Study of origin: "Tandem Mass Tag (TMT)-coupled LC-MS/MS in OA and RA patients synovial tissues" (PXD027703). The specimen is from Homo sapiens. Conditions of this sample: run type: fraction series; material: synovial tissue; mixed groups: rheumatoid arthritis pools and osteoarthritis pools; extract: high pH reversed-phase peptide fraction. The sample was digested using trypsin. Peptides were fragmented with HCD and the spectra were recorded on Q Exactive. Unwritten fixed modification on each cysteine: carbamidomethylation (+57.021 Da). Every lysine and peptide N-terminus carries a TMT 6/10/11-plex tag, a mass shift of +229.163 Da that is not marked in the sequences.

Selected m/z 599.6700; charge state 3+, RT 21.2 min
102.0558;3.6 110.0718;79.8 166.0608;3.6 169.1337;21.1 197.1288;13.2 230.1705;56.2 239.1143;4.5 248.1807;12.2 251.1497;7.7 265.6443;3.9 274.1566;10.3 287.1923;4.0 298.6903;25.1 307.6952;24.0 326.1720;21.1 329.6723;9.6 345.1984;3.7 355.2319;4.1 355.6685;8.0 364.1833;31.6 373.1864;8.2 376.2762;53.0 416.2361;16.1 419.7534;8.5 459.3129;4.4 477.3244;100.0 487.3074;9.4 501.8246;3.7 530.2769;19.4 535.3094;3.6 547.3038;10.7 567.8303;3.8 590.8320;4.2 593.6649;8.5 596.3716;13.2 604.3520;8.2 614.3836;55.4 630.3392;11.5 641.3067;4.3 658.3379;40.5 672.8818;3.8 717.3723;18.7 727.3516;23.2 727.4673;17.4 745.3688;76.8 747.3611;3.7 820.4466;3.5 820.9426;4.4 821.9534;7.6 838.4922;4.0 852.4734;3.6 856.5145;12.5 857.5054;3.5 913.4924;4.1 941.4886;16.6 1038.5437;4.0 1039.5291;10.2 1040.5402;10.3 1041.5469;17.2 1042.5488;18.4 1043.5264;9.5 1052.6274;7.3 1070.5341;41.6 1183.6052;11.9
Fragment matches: E immonium (102.0558) | H immonium (110.0718) | PV-28 internal (169.1337) | PV internal (197.1288) | intact tag (230.1705) | HT internal (239.1143) | LH internal (251.1497) | b1 (287.1923) | y3-18^2+ (298.6903) | y3^2+ (307.6952) | PVE internal (326.1720) | y4-18^2+ (355.2319) | y1 (376.2762) | b2 (416.2361) | y5-18^2+ (419.7534) | y2-18 (459.3129) | y2 (477.3244) | b3 (530.2769) | precursor-18^3+ (593.6649) | y3-18 (596.3716) | y3 (614.3836) | a4 (630.3392) | b4-17 (641.3067) | b4 (658.3379) | a5 (717.3723) | b5-18 (727.3516) | y4 (727.4673) | b5 (745.3688) | y5-18 (838.4922) | y5 (856.5145) | a7 (913.4924) | b7 (941.4886) | y7 (1052.6274) | b8 (1070.5341)
Proposed sequence: GENQSPVELHTK
Assignment confidence: near certain
Molecular formula: C72[13C]8H131N19[15N]2O25 | Theoretical neutral mass: 1795.9834 Da | Backbone bonds with an ion: 10 of 11 | Observed mass: 1795.988 Da | Stretches of unproven order: P6-V7